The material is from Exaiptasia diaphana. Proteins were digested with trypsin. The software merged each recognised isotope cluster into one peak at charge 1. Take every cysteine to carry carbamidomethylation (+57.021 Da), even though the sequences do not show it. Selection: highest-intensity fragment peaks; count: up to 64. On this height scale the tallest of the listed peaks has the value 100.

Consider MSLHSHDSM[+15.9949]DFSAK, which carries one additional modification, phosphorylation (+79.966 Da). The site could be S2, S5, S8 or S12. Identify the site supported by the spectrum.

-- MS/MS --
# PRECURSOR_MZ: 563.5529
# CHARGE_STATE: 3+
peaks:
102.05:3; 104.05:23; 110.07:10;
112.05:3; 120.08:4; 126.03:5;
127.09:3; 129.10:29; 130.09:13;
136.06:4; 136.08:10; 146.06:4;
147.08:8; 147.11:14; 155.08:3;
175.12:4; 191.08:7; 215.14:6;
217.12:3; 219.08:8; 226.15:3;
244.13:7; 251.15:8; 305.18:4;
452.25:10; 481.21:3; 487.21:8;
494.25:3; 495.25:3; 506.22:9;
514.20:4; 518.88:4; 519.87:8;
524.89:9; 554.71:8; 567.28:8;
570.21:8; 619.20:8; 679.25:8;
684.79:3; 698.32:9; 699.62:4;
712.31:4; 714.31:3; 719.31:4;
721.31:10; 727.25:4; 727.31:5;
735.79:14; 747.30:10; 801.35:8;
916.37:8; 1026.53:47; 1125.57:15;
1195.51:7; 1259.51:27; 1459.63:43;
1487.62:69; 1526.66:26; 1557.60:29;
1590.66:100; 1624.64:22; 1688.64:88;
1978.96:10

b2 at 219.08, y11++ at 679.25 and y12++ at 735.79 can be matched with the modification on S5, but not with it on S2. y7 at 801.35 and y8 at 916.37 will fit S5 but will not fit S8. Modification at S5 explains y4 at 452.25, y7 at 801.35 and y8 at 916.37; modification at S12 does not. The modified residue is S5: MSLHS[+79.9663]HDSM[+15.9949]DFSAK.

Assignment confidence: 0.99
Peak annotations: 104.05 (imm M), 110.07 (imm H), 120.08 (imm F), 129.10 (y1-H2O), 130.09 (y1-NH3), 147.11 (y1), 191.08 (a2), 219.08 (b2), 305.18 (y3), 452.25 (y4), 519.87 (y13+++), 567.28 (y5), 570.21 (b10-H3PO4++), 619.20 (b10++), 679.25 (y11++), 714.31 (y6), 727.25 (b12-H2O++), 735.79 (y12++), 801.35 (y7), 916.37 (y8), 1259.51 (y11-H3PO4), 1459.63 (y13-H3PO4), 1557.60 (y13), 1688.64 (parent)